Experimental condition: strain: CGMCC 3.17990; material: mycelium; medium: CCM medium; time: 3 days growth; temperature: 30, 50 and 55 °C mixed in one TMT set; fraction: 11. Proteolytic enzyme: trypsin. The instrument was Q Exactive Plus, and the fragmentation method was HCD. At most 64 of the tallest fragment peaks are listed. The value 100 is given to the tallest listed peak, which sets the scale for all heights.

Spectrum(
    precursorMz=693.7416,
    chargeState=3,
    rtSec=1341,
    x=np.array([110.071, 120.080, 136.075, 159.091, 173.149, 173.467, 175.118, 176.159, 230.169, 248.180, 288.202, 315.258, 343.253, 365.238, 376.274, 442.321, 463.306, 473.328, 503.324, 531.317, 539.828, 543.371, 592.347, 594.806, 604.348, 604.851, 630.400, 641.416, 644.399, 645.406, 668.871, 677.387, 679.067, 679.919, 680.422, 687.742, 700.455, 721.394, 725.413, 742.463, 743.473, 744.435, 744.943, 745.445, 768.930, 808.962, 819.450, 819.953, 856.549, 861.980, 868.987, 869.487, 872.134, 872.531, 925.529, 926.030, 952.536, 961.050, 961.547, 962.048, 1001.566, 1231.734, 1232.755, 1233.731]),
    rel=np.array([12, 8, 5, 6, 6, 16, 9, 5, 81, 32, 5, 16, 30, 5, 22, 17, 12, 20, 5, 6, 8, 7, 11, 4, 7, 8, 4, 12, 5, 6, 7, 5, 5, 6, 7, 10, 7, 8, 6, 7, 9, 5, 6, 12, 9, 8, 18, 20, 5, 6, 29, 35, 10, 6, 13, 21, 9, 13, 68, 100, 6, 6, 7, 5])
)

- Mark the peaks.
  y1 376.274; y2 463.306; y3 592.347; y4 721.394; y5++ 539.828; y6++ 604.348; y7++ 668.871; y8++ 725.413; y9++ 768.930; y10++ 819.450; y11++ 868.987; b1 343.253; b2 442.321; b3 543.371; b4 630.400; b6 872.531; b7 1001.566; b8++ 679.919; b9++ 744.435; b10++ 808.962; y5-NH3++ 531.317; a1 315.258; prec-H2O+++ 687.742; tag ion 230.169; y6++ isotope 604.851; b8++ isotope 680.422; b9++ isotope 744.943; y10++ isotope 819.953; y11++ isotope 869.487

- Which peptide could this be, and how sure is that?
  (tmt)-IVTSIEQ(deam)K(tmt)EESK(tmt)
Confidence: very high, 99%

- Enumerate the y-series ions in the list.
  y1, y2, y3, y4, y5, y6, y7, y8, y9, y10 and y11.

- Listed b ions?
  b1, b2, b3, b4, b6, b7, b8, b9 and b10.